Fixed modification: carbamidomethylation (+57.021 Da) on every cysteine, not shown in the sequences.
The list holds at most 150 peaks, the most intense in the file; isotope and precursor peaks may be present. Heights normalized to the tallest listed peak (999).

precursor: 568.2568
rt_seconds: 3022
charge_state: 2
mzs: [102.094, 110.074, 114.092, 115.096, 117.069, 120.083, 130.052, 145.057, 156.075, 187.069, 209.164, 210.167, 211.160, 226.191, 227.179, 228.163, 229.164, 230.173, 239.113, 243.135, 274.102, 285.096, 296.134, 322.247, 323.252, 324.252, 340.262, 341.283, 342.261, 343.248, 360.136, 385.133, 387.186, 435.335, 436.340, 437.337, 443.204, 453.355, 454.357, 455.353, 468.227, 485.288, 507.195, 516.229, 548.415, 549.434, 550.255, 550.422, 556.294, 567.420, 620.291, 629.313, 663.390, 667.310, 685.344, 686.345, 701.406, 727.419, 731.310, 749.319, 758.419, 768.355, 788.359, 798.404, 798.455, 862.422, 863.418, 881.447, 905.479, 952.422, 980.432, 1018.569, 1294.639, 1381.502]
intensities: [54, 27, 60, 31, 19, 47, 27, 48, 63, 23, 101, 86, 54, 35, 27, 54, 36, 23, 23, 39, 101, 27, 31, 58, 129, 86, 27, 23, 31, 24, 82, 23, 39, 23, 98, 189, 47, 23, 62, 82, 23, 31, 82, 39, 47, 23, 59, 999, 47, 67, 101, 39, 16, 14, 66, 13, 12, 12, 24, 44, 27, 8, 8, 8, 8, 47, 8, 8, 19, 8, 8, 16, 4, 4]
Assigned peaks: 156.075 (y_1 +H), 360.136 (y_3 +GM[Oxidation]), 507.195 (y_4 +F), 620.291 (y_5 +I), 749.319 (y_6 +E), 862.422 (y_7 +L), 274.102 (b_3 +SGE), 387.186 (b_4 +L), 516.229 (b_5 +E), 629.313 (b_6 +I), 980.432 (b_9 +FGM[Oxidation]), 239.113 (y_2-CH4SO), 296.134 (y_3-CH4SO), 443.204 (y_4-CH4SO), 731.310 (y_6-H2O), 110.074 (Imm-H), 120.083 (Imm-F), 863.418 (y_7 isotope)
Best hit: SGELEIFGM[Oxidation]H - 0.99
PTMs: oxidation on M9
Cleavages seen: 6 of 9
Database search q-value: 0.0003
Observed mass: 1134.499 Da

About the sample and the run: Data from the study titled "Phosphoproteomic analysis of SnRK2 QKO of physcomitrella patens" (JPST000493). Sample details: organism: Physcomitrella patens. The proteins had been digested by trypsin. Spectrometer: TripleTOF 5600.